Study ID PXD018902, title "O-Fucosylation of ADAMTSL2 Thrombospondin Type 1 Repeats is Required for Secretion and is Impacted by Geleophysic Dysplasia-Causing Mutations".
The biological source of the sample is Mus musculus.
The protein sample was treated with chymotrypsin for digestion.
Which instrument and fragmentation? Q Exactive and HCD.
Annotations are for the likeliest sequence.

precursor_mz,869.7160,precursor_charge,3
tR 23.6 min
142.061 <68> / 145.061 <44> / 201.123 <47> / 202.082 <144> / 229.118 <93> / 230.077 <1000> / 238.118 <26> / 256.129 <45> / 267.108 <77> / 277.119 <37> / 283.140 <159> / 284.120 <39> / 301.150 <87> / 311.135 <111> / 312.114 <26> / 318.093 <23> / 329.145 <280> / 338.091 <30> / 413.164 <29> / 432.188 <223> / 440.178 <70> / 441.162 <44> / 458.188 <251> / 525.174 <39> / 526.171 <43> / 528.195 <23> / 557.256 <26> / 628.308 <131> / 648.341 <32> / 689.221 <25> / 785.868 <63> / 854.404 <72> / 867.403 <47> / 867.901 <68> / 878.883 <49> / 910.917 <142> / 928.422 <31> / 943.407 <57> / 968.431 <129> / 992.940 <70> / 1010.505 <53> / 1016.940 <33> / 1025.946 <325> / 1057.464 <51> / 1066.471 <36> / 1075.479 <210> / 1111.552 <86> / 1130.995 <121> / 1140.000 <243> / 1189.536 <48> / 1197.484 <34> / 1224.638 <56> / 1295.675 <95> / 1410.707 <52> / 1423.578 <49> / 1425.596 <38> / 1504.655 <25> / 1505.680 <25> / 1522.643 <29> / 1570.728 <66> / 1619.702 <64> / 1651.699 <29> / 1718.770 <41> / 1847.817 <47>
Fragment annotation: 432.188 y3, 628.308 y5, 854.404 y7, 1010.505 y8, 1111.552 y9, 1224.638 y10, 1295.675 y11, 648.341 y11 2+, 1410.707 y12, 1570.728 y13, 785.868 y13 2+, 867.403 y14 2+, 910.917 y15 2+, 968.431 y16 2+, 1025.946 y17 2+, 1075.479 y18 2+, 1140.000 y19 2+, 1189.536 y20 2+, 230.077 b2, 329.145 b3, 458.188 b4, 557.256 b5, 277.119 y2-H2O, 1016.940 y17-H2O 2+, 1066.471 y18-H2O 2+, 1130.995 y19-H2O 2+, 311.135 b3-H2O, 440.178 b4-H2O, 145.061 a1, 202.082 a2, 301.150 a3, 201.123 internal VE-CO, 229.118 internal VE, 267.108 internal HE, 318.093 internal DDS, 867.901 y14 2+ isotope
Assignment: [Carbamidomethyl]-DGVEVDDSYC[Carbamidomethyl]DALTRPEPVHEF
Assignment confidence: uncertain
Runners-up: D[Carbamidomethyl]GVEVDDSYC[Carbamidomethyl]DALTRPEPVHEF (outside chance)
Neutral mass: 2606.126 Da